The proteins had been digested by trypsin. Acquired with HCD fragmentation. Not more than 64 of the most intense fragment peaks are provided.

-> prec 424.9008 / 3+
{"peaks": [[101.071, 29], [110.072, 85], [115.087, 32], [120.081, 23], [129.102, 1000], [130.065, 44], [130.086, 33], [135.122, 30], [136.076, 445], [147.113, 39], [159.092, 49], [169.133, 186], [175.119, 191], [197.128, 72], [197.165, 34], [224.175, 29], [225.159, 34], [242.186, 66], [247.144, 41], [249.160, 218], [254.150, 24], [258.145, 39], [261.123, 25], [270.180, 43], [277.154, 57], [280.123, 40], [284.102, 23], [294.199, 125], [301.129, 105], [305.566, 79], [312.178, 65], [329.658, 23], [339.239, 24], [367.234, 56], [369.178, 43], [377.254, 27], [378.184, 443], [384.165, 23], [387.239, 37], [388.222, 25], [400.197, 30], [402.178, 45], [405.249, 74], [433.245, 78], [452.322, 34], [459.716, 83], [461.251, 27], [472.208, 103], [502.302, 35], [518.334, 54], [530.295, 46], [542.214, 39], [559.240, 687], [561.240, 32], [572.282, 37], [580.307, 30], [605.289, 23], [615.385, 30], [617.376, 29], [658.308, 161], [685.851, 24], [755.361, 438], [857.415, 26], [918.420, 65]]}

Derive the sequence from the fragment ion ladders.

The precursor ion at m/z 424.9008 carries charge 3+, so its neutral mass is 1271.681 Da.

The y-ion series, read from the C-terminus, with a start of 19.018 (water plus a proton):
y1 175.119: +156.101 = R
y2 312.178: +137.059 = H
y3 472.208: +160.030 = C(+57.02)
y4 559.240: +87.032 = S
y5 658.308: +99.068 = V
y6 755.361: +97.053 = P
y7 918.420: +163.059 = Y
Going from the last y ion to the whole peptide (MH+): 354.27 = residues left unassigned

We read the b series from the N-terminus, starting from a proton (1.007):
b2 242.186: +241.179 = a gap consistent with K + L/I
b4 518.334: +276.148 = a gap consistent with L/I + Y
b5 615.385: +97.051 = P

From b 242.186, y 918.420 and the neutral mass: 113.09 = L/I

Sequence with mass gaps: {241.179}LYPVSC[Carbamidomethyl]HR. Leu and Ile weigh the same, so both are written L.

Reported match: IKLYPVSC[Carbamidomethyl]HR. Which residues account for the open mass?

The gap of 241.179 is IK, calculated 241.179.
Peptide mass: 1271.681 Da (calculated).

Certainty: 99%
Labelled peaks: {"559.240": "y4", "136.076": "imm Y", "378.184": "y6²⁺", "755.361": "y6", "249.160": "internal LY-CO", "175.119": "y1", "169.133": "b3-H2O²⁺", "658.308": "y5", "472.208": "y3", "110.072": "imm H", "459.716": "y7²⁺", "405.249": "internal KLY", "197.128": "internal PV", "242.186": "b2", "312.178": "y2", "918.420": "y7", "277.154": "internal LY", "518.334": "b4", "369.178": "y6-H2O²⁺", "280.123": "y4²⁺", "542.214": "y4-NH3", "502.302": "internal KLYP", "225.159": "b2-NH3", "615.385": "b5", "580.307": "y9²⁺", "224.175": "b2-H2O", "261.123": "internal YP", "329.658": "y5²⁺"}